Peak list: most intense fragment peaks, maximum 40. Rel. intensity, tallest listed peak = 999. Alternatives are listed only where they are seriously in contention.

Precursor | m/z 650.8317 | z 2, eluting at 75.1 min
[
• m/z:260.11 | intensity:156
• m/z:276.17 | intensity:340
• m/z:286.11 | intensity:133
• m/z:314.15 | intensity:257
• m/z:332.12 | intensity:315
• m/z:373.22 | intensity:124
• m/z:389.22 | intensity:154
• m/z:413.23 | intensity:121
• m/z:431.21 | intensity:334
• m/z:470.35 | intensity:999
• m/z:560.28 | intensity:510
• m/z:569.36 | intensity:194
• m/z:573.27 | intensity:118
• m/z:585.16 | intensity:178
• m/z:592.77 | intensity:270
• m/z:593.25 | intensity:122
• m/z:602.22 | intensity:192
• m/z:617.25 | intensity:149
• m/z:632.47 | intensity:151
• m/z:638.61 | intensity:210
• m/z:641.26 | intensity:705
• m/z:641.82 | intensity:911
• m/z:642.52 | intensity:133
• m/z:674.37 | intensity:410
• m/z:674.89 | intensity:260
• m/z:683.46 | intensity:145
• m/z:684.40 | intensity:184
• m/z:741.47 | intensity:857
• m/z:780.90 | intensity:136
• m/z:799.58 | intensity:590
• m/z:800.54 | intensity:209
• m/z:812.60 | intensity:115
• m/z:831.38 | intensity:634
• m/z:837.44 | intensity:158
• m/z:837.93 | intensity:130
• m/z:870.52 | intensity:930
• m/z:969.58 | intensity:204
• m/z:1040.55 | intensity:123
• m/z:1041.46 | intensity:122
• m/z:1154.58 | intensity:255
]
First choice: DSEVEGDVPILK - firm, 99%
Formula: C56H93N13O22; Calculated monoisotopic mass: 1299.6558 Da; Mass error: -5.4 ppm; Intensity explained: 59%; Bonds covered: 10 of 11; Taxon: Prymnesium parvum; Residues the ladder does not order: S2-E3
Identified fragments: 470.35 is y4; 870.52 is y8; 641.82 is precursor-H2O 2+; 741.47 is y7; 831.38 is b8; 560.28 is b5; 431.21 is b4; 332.12 is b3; 314.15 is b3-H2O; 1154.58 is b11; 969.58 is y9; 569.36 is y5; 684.40 is y6; 260.11 is y2; 617.25 is b6; 373.22 is y3; 593.25 is y11 2+; 413.23 is b4-H2O

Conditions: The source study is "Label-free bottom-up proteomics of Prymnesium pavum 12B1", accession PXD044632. The material is from Prymnesium parvum. Conditions of this sample: strain: 12B1; material: lyophilized cell pellet; extract: tryptic peptides (urea/SDS lysate). Protein cleavage by trypsin. Fragmentation was carried out by CID, with Orbitrap Fusion as the instrument. The fragment scans are low resolution (about ±0.5 m/z).